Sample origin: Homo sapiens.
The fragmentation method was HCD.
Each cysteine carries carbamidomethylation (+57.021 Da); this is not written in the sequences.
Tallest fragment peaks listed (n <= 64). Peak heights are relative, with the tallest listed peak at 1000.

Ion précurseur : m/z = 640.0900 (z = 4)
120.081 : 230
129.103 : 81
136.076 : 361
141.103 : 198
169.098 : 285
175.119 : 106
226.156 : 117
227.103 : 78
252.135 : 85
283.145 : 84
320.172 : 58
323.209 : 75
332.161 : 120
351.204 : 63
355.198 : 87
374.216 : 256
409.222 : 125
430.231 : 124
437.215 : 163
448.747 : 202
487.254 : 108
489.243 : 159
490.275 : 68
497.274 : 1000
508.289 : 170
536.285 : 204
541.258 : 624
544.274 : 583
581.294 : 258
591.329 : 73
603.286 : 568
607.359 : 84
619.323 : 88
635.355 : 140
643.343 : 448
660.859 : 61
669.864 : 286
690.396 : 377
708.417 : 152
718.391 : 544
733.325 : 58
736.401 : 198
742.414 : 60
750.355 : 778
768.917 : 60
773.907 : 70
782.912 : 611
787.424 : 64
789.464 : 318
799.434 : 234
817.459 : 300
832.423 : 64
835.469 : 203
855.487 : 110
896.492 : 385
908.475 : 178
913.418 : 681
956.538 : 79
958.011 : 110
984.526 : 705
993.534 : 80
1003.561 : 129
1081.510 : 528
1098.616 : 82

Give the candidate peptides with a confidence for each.
RPGILGNFEPKEPEPPGVVGGPGEK
Posterior probability: 90%
Other possibilities: none in contention

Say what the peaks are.
imm. F (120.08), y1-H2O (129.10), internal-PK (226.16), internal-EP (227.10), internal-PPG (252.14), internal-PPGV (351.20), internal-EPK (355.20), y4 (430.23), y10++ (448.75), y5 (487.25), y11++ (497.27), y6 (544.27), internal-PKEPE (581.29), y7 (643.34), b12-H2O++ (660.86), b12++ (669.86), b7 (708.42), b13++ (718.39), y8 (742.41), b14-H2O++ (773.91), b14++ (782.91), y16++ (787.42), y9 (799.43), b8 (855.49), y10 (896.49), b17++ (908.48), a9 (956.54), b18++ (958.01), b9 (984.53), y11 (993.53)